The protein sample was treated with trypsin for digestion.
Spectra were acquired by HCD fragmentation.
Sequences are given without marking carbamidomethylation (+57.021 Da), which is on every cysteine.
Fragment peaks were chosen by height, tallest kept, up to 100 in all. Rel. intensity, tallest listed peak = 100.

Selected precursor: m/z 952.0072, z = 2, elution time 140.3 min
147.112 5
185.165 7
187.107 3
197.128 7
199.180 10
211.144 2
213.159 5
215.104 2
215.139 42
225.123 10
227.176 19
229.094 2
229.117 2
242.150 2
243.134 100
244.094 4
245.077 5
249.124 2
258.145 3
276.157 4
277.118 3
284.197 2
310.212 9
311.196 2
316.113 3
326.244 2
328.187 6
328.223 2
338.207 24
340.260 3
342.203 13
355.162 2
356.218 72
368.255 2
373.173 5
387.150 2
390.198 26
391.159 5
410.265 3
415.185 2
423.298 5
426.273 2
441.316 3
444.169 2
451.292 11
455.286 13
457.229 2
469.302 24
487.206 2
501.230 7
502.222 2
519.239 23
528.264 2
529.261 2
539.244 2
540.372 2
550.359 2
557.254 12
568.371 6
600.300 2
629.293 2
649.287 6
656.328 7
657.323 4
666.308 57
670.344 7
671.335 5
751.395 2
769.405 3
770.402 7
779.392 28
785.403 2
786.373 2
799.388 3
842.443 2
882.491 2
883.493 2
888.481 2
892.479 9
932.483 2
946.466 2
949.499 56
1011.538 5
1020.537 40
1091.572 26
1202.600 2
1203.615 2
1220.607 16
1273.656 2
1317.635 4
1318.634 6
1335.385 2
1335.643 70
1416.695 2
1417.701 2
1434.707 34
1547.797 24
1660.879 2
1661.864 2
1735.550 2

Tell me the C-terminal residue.
Lysine, symbol K.

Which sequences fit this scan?
  ELILVDEAAGLIFENEK [99%]

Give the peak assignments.
147.112 y1, 185.165 internal LV-CO, 187.107 internal VD-CO, 199.180 internal LI-CO, 213.159 internal LV, 215.104 internal VD, 215.139 a2, 225.123 b2-H2O, 227.176 internal LI, 242.150 internal AGL, 243.134 b2, 244.094 internal EN, 245.077 internal DE, 249.124 internal FE-CO, 258.145 y2-H2O, 276.157 y2, 277.118 internal FE, 284.197 internal GLI, 316.113 internal DEA, 326.244 internal ILV, 328.187 internal LVD, 328.223 a3, 338.207 b3-H2O, 340.260 internal LIL, 356.218 b3, 373.173 y3-NH3, 387.150 internal DEAA, 390.198 y3, 391.159 internal FEN, 415.185 internal VDEA, 451.292 b4-H2O, 457.229 internal LVDE, 469.302 b4, 501.230 y4-H2O, 519.239 y4, 540.372 a5, 550.359 b5-H2O, 568.371 b5, 649.287 y5-NH3, 666.308 y5, 779.392 y6, 892.479 y7, 949.499 y8, 1011.538 b10, 1020.537 y9, 1091.572 y10, 1202.600 y11-H2O, 1220.607 y11, 1317.635 y12-H2O, 1318.634 y12-H2O 13C, 1335.643 y12, 1416.695 y13-H2O, 1417.701 y13-H2O 13C, 1434.707 y13, 1547.797 y14, 1660.879 y15

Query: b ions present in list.
b2, b3, b4, b5 and b10.

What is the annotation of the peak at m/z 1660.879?
m/z 1660.879, ion y15, the last 15 residues (ILVDEAAGLIFENEK), charge 1+.